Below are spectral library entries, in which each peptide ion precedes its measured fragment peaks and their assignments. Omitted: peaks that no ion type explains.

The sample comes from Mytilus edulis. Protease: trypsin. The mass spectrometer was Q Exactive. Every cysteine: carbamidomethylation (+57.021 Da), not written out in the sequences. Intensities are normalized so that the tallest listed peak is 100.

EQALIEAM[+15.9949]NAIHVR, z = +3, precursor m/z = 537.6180
175.12,70.5 (y1)
240.10,100.0 (b2-H2O)
258.11,22.6 (b2)
274.19,32.3 (y2)
311.13,90.2 (b3-H2O)
411.24,70.3 (y3)
424.22,41.6 (b4-H2O)
524.33,63.9 (y4)
595.36,41.3 (y5)
709.41,75.2 (y6)
792.44,30.0 (y7-CH4SO)
856.44,30.0 (y7)
927.48,26.9 (y8)
992.52,49.3 (y9-CH4SO)
Estimated confidence: confident, 99%

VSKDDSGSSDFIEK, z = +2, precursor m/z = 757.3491
120.08,15.6 (Imm-F)
129.10,100.0 (y1-H2O)
130.09,13.4 (y1-NH3)
147.11,20.5 (y1)
159.11,5.3 (a2)
258.14,26.4 (y2-H2O)
276.15,19.1 (y2)
389.24,8.4 (y3)
536.31,14.9 (y4)
545.25,5.7 (b5)
633.31,14.7 (y5-H2O)
664.30,24.0 (y12++)
707.82,23.9 (y13++)
738.37,5.4 (y6)
864.42,40.2 (y8-H2O)
882.41,15.8 (y8)
969.44,22.9 (y9)
1084.47,24.4 (y10)
1199.49,48.2 (y11)
Estimated confidence: probable, 90%

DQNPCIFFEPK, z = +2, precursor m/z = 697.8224
101.07,5.9 (Imm-Q)
102.05,12.2 (Imm-E)
120.08,61.2 (Imm-F)
129.10,44.5 (y1-H2O)
130.09,18.1 (y1-NH3)
133.04,11.1 (Imm-C(cam))
147.11,30.5 (y1)
216.10,13.5 (a2)
226.08,33.2 (b2-H2O)
226.15,16.1 (y2-H2O)
227.07,45.6 (b2-NH3)
230.10,12.7 (int. PC-CO)
243.11,5.8 (int. QN)
244.09,100.0 (b2)
244.16,98.0 (y2)
246.13,11.9 (int. CI-CO)
258.09,42.0 (int. PC)
261.16,6.4 (int. IF)
274.12,5.4 (int. CI)
341.11,18.7 (b3-NH3)
355.20,29.9 (y3-H2O)
358.14,16.1 (b3)
371.17,32.5 (int. PCI)
373.21,6.2 (y3)
518.24,18.2 (int. PCIF)
519.26,30.2 (y8++)
520.28,19.6 (y4)
665.31,13.5 (int. PCIFF)
667.34,37.4 (y5)
780.43,21.4 (y6)
794.35,28.8 (int. PCIFFE)
940.46,20.0 (y7)
1037.51,93.4 (y8)
1151.55,22.7 (y9)
Estimated confidence: confident, 99%